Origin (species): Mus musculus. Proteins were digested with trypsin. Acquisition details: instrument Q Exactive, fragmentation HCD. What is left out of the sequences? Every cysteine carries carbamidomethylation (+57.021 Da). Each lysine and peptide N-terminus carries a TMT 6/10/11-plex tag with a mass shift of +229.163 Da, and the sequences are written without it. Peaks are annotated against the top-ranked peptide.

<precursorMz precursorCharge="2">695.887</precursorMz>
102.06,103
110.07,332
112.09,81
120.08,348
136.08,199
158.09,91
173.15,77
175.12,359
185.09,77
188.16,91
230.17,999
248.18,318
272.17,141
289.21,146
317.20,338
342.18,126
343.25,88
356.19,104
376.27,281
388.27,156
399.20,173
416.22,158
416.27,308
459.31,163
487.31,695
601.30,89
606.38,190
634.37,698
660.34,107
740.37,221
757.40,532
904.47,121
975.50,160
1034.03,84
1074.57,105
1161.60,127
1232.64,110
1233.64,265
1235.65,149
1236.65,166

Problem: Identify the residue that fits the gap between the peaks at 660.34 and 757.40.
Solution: The interval measures 97.06 and matches proline (P), residue mass 97.05.

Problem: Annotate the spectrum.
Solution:
| m/z | ion |
|---|---|
| 175.12 | y1 |
| 416.22 | y4 |
| 660.34 | y6 |
| 757.40 | y7 |
| 904.47 | y8 |
| 975.50 | y9 |
| 1074.57 | y10 |
| 317.20 | b1 |
| 416.27 | b2 |
| 487.31 | b3 |
| 634.37 | b4 |
| 158.09 | y1-17 |
| 399.20 | y4-17 |
| 740.37 | y7-17 |
| 289.21 | a1 |
| 388.27 | a2 |
| 459.31 | a3 |
| 606.38 | a4 |
| 185.09 | int. PS |
| 342.18 | int. FPP |
| 112.09 | imm. R-17 |
| 120.08 | imm. F |
| 230.17 | intact tag |

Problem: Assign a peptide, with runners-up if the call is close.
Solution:
1. SVAFPPFPSGR [99%]

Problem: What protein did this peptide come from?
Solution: Core histone macro-H2A.2 (Macroh2a2, Q8CCK0), residues 308 to 318.